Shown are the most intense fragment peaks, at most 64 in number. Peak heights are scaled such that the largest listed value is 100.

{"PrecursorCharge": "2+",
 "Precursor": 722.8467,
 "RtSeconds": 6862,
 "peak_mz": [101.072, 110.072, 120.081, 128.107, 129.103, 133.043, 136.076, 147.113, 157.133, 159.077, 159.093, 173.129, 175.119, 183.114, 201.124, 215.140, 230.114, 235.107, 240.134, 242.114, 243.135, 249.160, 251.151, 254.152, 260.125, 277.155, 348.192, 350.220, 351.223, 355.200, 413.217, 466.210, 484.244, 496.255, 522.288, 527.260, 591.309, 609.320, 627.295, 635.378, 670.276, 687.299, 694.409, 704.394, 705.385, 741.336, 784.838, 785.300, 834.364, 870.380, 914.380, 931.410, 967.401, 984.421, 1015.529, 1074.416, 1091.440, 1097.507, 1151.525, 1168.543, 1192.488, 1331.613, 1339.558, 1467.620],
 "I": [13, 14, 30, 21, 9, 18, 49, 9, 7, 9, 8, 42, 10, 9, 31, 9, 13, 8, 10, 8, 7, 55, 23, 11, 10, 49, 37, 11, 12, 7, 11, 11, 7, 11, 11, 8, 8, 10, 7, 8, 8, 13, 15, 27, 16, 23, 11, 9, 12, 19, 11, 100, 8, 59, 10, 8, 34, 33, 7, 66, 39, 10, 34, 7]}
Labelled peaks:
mz,ion
175.119,y1 +R
496.255,y4 +SSF
627.295,y5 +M
741.336,y6 +N
870.380,y7 +E
984.421,y8 +N
1097.507,y9 +L
1168.543,y10 +A
1331.613,y11 +Y
277.155,b2 +IY
348.192,b3 +A
967.401,y8-NH3
1151.525,y10-NH3
249.160,a2
120.081,Imm-F
136.076,Imm-Y
Proposed peptides:
  IYALNENMSSFR: 0.99
Modified residues: none
Molecular formula: C63H97N17O20S
Error: -1.9 ppm
Matched intensity: 39%
Bond coverage: 9 of 11
Protein: UV radiation resistance associated (UVRAG, A0A8V0XCE4)
Precursor neutral mass: 1443.679 Da

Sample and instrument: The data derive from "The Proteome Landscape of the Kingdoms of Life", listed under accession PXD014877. Recorded for this sample: organism: Gallus gallus; fraction: high-pH fraction 7. Digestion: trypsin. The peptide ions were fragmented by HCD; the mass spectrometer was Q Exactive.